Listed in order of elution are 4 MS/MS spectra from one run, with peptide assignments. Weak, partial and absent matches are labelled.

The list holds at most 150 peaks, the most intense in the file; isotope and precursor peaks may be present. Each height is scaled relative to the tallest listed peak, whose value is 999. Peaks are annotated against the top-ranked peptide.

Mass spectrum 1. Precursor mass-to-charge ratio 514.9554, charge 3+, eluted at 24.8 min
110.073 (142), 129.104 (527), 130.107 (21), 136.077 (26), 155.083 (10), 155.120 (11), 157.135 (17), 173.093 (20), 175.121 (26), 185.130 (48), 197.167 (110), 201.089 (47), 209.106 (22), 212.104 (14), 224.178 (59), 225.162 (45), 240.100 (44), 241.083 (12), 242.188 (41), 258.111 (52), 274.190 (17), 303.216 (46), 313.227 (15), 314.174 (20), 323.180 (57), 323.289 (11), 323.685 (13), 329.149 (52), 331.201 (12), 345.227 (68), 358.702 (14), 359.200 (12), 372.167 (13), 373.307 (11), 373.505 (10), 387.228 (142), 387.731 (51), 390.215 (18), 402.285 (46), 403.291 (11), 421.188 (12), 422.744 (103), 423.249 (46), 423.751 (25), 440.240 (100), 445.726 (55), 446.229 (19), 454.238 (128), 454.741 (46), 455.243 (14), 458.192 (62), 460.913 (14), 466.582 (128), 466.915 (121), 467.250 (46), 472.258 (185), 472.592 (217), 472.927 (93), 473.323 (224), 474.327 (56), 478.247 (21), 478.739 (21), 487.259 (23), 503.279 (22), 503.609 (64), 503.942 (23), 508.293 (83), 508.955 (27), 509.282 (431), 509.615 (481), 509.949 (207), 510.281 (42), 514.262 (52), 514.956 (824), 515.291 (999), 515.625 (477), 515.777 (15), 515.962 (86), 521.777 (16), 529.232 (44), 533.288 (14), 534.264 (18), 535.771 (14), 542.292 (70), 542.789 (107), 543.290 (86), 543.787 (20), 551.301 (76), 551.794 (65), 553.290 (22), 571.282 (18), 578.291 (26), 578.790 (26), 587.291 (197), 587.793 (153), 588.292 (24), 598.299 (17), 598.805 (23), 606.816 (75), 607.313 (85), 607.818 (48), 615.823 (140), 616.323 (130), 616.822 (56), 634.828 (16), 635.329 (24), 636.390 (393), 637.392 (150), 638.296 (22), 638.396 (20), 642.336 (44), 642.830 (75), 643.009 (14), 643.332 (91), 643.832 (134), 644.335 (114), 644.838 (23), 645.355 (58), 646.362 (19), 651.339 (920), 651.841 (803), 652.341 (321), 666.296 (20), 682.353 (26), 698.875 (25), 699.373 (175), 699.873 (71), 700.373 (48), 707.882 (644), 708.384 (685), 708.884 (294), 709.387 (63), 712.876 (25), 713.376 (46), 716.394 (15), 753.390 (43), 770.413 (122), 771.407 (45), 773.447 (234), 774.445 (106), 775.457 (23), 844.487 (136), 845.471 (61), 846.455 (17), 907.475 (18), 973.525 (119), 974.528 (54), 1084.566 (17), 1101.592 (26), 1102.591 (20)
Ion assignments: no ion series assigned
Putative IDs: no peptide assigned

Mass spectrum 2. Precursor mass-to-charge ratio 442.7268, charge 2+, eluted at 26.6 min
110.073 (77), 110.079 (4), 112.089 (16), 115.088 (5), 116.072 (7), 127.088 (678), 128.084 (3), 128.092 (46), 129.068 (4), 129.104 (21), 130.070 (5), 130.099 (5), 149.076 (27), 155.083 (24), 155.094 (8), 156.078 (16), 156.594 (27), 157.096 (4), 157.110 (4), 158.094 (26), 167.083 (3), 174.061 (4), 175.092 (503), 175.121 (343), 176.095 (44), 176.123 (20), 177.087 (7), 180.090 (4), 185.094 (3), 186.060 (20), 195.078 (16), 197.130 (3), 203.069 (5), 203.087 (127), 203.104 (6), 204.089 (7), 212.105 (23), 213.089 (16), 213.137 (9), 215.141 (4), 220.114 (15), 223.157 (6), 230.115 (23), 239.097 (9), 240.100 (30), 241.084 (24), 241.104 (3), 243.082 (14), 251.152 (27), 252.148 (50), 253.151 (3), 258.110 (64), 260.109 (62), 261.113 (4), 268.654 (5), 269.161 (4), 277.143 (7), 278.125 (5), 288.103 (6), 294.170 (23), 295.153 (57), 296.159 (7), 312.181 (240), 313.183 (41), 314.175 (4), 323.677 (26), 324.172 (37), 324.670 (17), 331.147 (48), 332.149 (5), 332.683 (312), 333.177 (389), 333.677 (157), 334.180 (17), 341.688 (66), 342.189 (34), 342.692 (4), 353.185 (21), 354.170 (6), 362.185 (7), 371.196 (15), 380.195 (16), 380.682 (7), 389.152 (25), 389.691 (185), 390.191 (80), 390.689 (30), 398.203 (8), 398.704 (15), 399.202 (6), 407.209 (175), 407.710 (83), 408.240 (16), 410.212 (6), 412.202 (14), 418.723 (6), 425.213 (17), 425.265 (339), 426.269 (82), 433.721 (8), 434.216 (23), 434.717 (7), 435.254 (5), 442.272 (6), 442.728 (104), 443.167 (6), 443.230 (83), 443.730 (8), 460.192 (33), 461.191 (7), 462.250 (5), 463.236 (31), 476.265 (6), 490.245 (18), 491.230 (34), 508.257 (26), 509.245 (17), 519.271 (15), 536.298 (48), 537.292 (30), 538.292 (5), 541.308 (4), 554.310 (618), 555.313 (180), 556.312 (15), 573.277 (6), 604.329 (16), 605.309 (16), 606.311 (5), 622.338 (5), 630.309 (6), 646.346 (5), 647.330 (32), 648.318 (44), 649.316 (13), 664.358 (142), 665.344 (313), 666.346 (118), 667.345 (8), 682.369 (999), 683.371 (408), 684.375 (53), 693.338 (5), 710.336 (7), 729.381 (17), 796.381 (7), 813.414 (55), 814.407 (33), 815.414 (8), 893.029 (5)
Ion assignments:
* 110.073 = immonium H
* 112.089 = immonium R-NH3
* 157.110 = y1-H2O+
* 158.094 = y1-NH3+
* 175.092 = a2+
* 175.121 = y1+
* 176.095 = a2+ 13C
* 176.123 = y1+ 13C
* 203.087 = b2+
* 204.089 = b2+ 13C
* 223.157 = int(LH-CO)
* 230.115 = int(QE-CO)
* 240.100 = int(QE-H2O)
* 241.104 = int(QE-H2O) 13C
* 251.152 = int(LH)
* 258.110 = int(QE)
* 260.109 = int(MQ)
* 261.113 = int(MQ) 13C
* 268.654 = y4-H2O++
* 294.170 = y2-H2O+
* 295.153 = y2-NH3+
* 296.159 = y2-NH3+ 13C
* 312.181 = y2+
* 313.183 = y2+ 13C
* 331.147 = b3+
* 332.149 = b3+ 13C
* 332.683 = y5-H2O++
* 333.177 = y5-NH3++
* 333.677 = y5-NH3++ 13C
* 334.180 = y5-NH3++ 13C2
* 341.688 = y5++
* 342.189 = y5++ 13C
* 342.692 = y5++ 13C2
* 353.185 = int(QEL-H2O)
* 362.185 = int(ELH-H2O)
* 371.196 = int(QEL)
* 380.195 = int(ELH)
* 389.152 = int(MQE)
* 398.203 = y6-H2O++
* 407.209 = y6++
* 407.710 = y6++ 13C
* 408.240 = y3-NH3+
* 425.265 = y3+
* 426.269 = y3+ 13C
* 433.721 = p-H2O++
* 434.216 = p-NH3++
* 434.717 = p-NH3++ 13C
* 442.728 = p++
* 443.230 = p++ 13C
* 443.730 = p++ 13C2
* 460.192 = b4+
* 461.191 = b4+ 13C
* 508.257 = int(QELH)
* 536.298 = y4-H2O+
* 554.310 = y4+
* 555.313 = y4+ 13C
* 556.312 = y4+ 13C2
* 573.277 = b5+
* 664.358 = y5-H2O+
* 665.344 = y5-NH3+
* 666.346 = y5-NH3+ 13C
* 667.345 = y5-NH3+ 13C2
* 682.369 = y5+
* 683.371 = y5+ 13C
* 684.375 = y5+ 13C2
* 710.336 = b6+
* 796.381 = y6-NH3+
* 813.414 = y6+
Putative IDs:
  AMQELHR	99%
PTMs: none; Protein: GTPase IMAP family member 4 (GIMAP4, Q9NUV9); Protein positions: 239-245

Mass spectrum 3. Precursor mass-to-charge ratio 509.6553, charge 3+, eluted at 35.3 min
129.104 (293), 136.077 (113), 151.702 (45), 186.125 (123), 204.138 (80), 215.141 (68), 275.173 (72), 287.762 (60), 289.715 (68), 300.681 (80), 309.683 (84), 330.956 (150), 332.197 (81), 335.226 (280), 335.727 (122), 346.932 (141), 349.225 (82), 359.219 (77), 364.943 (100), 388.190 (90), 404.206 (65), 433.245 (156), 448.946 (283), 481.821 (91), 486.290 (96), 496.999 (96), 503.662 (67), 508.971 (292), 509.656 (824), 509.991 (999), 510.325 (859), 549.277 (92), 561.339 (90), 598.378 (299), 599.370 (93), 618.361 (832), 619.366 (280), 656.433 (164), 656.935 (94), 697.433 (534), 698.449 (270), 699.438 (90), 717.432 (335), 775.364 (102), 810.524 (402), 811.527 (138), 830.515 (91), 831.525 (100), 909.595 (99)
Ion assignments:
* 129.104 = y1-H2O+
* 186.125 = y2-H2O+
* 204.138 = y2+
* 275.173 = y3+
* 300.681 = y7-H2O++
* 309.683 = y7++
* 332.197 = y4+
* 349.225 = b6++
* 359.219 = y8++
* 433.245 = y5+
* 509.656 = p+++
* 509.991 = p+++ 13C
* 510.325 = p+++ 13C2
* 561.339 = y6+
* 598.378 = b5+
* 618.361 = y7+
* 619.366 = y7+ 13C
* 656.433 = y13++
* 656.935 = y13++ 13C
* 697.433 = b6+
* 717.432 = y8+
* 810.524 = b7+
* 811.527 = b7+ 13C
* 830.515 = y9+
* 909.595 = b8+
Putative IDs:
  SQLRIVLVGKTGAGK	99%
PTMs: none; Protein: GTPase IMAP family member 4 (GIMAP4, Q9NUV9); Protein positions: 29-43

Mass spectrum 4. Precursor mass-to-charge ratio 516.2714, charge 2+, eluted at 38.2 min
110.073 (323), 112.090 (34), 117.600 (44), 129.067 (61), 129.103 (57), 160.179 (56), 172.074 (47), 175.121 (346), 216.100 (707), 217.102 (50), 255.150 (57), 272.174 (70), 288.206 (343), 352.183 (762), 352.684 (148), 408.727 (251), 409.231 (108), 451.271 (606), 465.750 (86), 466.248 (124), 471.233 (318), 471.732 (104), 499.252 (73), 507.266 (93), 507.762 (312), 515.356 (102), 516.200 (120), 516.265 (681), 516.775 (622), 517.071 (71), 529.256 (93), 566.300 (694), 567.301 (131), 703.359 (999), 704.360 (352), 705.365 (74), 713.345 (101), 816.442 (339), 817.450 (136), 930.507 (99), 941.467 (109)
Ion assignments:
* 110.073 = immonium H
* 112.090 = immonium R-NH3
* 175.121 = y1+
* 216.100 = b2+
* 217.102 = b2+ 13C
* 288.206 = y2+
* 352.183 = y5++
* 352.684 = y5++ 13C
* 408.727 = y6++
* 409.231 = y6++ 13C
* 451.271 = y3+
* 465.750 = y7++
* 466.248 = b4+
* 507.266 = p-H2O++
* 507.762 = p-NH3++
* 566.300 = y4+
* 567.301 = y4+ 13C
* 703.359 = y5+
* 704.360 = y5+ 13C
* 705.365 = y5+ 13C2
* 816.442 = y6+
* 817.450 = y6+ 13C
Putative IDs:
  TNLHDYLR	99%
PTMs: none; Protein: GTPase IMAP family member 4 (GIMAP4, Q9NUV9); Protein positions: 162-169

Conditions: The sample was obtained from Homo sapiens. Fragmentation by HCD.